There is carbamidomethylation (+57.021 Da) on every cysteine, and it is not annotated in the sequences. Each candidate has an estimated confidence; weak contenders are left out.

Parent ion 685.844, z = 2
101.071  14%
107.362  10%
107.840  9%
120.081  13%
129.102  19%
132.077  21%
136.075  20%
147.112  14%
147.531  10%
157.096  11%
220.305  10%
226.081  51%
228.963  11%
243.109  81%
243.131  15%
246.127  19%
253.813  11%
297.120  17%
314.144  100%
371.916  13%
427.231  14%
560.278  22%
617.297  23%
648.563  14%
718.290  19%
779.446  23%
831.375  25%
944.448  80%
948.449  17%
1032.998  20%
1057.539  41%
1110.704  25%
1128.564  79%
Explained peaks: immonium Q at 101.071, y(1)-H2O at 129.102, y(1) at 147.112, b(2)-NH3 at 226.081, b(2) at 243.109, b(3)-NH3 at 297.120, b(3) at 314.144, b(4) at 427.231, y(6) at 718.290, y(7) at 831.375, y(8) at 944.448, y(9) at 1057.539, y(10) at 1128.564
Top candidate: NQAIIIDDDEPK (prob. 99%)
Elemental formula: C58H95N15O23 | Share of listed intensity explained: 64% | Backbone bonds with an ion: 6 of 11 | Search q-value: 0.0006 | Organism: Paramecium tetraurelia | Neutral mass: 1369.673 Da | Residues the ladder does not order: N1-Q2, D7-P11

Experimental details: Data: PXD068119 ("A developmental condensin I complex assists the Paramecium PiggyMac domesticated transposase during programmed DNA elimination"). Source species: Paramecium tetraurelia. Digestion of the proteins employed trypsin. The peptides were measured on timsTOF Pro 2.